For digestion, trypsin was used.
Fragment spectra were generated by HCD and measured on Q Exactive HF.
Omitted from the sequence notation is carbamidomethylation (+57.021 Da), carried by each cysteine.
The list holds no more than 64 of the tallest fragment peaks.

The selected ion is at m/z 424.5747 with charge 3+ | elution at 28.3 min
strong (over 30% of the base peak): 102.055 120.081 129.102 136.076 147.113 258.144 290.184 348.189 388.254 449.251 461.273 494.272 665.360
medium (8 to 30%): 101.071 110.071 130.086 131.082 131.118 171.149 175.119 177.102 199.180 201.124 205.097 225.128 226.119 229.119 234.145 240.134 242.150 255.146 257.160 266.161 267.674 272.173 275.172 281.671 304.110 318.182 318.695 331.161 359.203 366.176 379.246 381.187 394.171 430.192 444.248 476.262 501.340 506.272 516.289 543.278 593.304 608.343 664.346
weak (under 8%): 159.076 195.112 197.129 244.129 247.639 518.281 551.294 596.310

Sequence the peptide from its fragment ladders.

The precursor ion at m/z 424.5747 carries charge 3+, so its neutral mass is 1270.702 Da.

y ladder from the C-terminus, baseline water + proton = 19.018:
y1 147.113: +128.095 = K
y2 234.145: +87.032 = S
y3 348.189: +114.044 = N
y4 461.273: +113.084 = L/I
y5 608.343: +147.070 = F
y6 665.360: +57.017 = G
Gap between the last y ion and the whole peptide (MH+): 606.35 = an unassigned stretch

The b ladder begins at 1.007 (a proton) and is read from the N-terminus:
b2 266.161: +265.154 = a gap, perhaps H + K
b3 381.187: +115.026 = D
b4 494.272: +113.085 = L/I

The complement of y 665.360 lies 113.08 from b 494.272: L/I

Combined: [265.154 Da]DLLGFLNSK. These steps give only the mass of each gap. Each L may be isoleucine.

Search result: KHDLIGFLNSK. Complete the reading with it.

KH weighs 265.154, for the gap of 265.154.
Its calculated mass is 1270.703 Da, and the precursor gives 1270.702.

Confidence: 99%
Peak labels: 147.113 (y1), 234.145 (y2), 348.189 (y3), 461.273 (y4), 608.343 (y5), 665.360 (y6), 266.161 (b2), 381.187 (b3), 494.272 (b4), 247.639 (b4^2), 129.102 (y1-H2O), 130.086 (y1-NH3), 331.161 (y3-NH3), 444.248 (y4-NH3), 476.262 (b4-H2O), 318.182 (internal IGF), 366.176 (internal HDL), 110.071 (immonium H), 120.081 (immonium F)